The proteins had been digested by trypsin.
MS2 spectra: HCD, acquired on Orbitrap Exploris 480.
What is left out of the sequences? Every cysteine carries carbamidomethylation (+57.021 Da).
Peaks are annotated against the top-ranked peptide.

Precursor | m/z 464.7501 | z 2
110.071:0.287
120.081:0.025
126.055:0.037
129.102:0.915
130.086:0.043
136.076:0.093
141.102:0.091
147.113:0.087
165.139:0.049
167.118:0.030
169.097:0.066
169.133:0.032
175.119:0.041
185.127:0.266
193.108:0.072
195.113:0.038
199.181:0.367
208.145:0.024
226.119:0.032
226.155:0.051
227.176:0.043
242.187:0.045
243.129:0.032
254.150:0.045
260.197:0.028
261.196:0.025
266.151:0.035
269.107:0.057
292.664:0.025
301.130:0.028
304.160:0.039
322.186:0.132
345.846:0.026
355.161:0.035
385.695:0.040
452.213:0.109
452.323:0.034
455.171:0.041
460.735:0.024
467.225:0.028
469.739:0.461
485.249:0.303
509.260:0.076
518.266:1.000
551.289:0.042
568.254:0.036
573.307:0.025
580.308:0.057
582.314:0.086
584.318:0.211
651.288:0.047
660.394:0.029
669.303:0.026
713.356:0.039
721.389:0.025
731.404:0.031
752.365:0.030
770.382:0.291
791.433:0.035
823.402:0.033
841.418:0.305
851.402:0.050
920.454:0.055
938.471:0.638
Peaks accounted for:
ion	m/z
y1 +K	147.113
y2 +I	260.197
y6	660.394
y7 +M	791.433
b2 +HM	269.107
b4 +GE	455.171
b5 +I	568.254
b6 +T	669.303
y1-H2O	129.102
y1-NH3	130.086
y2-H2O	242.187
y6-NH3²⁺	322.186
b6-H2O	651.288
imm(H)	110.071
Plausible peptides: {"HMGEITIK": "85%"}
Modifications: none
Molecular formula: C40H69N11O12S
Monoisotopic mass: 927.4848 Da
Precursor error: +0.9 ppm
Intensity explained: 24%
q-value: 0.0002
Observed mass: 927.486 Da
Peptide ends: one end was not made by the enzyme
Stretches of unproven order: G3-E4